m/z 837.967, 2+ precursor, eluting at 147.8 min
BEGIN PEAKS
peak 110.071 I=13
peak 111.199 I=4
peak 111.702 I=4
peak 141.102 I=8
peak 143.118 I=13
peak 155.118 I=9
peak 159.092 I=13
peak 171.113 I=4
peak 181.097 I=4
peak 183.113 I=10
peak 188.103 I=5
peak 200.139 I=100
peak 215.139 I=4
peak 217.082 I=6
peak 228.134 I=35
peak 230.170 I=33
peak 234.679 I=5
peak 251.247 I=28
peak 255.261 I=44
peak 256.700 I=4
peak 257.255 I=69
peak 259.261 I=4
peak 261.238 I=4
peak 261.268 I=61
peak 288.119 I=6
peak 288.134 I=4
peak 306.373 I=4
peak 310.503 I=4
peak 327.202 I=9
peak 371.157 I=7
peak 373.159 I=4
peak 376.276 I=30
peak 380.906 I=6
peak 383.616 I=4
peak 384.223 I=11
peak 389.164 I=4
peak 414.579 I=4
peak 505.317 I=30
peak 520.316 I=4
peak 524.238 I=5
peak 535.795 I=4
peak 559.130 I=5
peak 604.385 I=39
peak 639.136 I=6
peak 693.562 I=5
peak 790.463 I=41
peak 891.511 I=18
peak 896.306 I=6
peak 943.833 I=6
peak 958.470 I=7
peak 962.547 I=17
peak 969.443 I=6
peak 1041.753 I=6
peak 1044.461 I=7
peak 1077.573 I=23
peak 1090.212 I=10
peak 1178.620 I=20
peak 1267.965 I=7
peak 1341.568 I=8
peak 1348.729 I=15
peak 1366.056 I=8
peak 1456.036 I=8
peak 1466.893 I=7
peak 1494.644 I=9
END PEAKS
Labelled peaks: 376.276 [y1] | 505.317 [y2] | 604.385 [y3] | 790.463 [y4] | 891.511 [y5] | 962.547 [y6] | 1077.573 [y7] | 1178.620 [y8] | 1348.729 [y10] | 228.134 [b2] | 327.202 [b3] | 384.223 [b4] | 200.139 [a2] | 143.118 [int(GL-CO)] | 171.113 [int(GL)] | 215.139 [int(LT)] | 217.082 [int(TD)] | 288.119 [int(TDA)] | 288.134 [int(TW)] | 389.164 [int(TDAT)] | 159.092 [immonium W] | 230.170 [whole tag]
Suggested sequence: NIVGLTDATWVEK[+229.1629]
Posterior probability: 99%
Modifications: a TMT 6/10/11-plex tag on K13; Chemical formula: C73[13C]4H124N17[15N]O23; Bond coverage: 11 of 12; Protein match: Fibrillin 1 (MGAL_10B036187, A0A8B6GUZ8)

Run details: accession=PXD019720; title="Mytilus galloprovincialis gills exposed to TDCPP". Sample origin: Mytilus galloprovincialis. Experimental condition: run type: fraction series; material: gills; mixed conditions: control, solvent control (acetone) and TDCPP 10 µg/L at 7 and 28 days; extract: high pH reversed-phase peptide fraction; fraction: fraction 4. Cleavage enzyme: trypsin. Tandem mass spectra were obtained on LTQ Orbitrap Elite.